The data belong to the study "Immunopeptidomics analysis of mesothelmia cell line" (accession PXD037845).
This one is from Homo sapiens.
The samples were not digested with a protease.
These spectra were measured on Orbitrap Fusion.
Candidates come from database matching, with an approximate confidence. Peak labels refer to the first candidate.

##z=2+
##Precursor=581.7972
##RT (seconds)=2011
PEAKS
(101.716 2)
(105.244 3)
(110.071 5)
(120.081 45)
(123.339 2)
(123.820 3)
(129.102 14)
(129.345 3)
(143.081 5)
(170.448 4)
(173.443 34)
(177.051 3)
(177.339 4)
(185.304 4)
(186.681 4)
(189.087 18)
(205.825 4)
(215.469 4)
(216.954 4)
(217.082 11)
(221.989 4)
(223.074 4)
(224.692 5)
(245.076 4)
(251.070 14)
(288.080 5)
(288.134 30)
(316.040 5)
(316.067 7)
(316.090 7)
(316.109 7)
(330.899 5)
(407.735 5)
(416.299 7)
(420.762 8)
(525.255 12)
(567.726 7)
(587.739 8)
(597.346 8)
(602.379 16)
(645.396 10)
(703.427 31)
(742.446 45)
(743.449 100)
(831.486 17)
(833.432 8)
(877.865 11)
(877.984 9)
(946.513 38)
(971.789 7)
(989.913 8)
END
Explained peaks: 189.087 a2 | 217.082 b2 | 407.735 y6-NH3++ | 416.299 y3 | 602.379 y4 | 703.427 y5 | 831.486 y6 | 946.513 y7
Match: SEDQTWKRI (0.99)
Modified residues: none
Monoisotopic mass: 1161.5778 Da
Bonds covered: 5 of 8
Protein match: Zinc finger CCCH domain-containing protein 7B (ZC3H7B, Q9UGR2)
Position in protein: 461-469
Species: Homo sapiens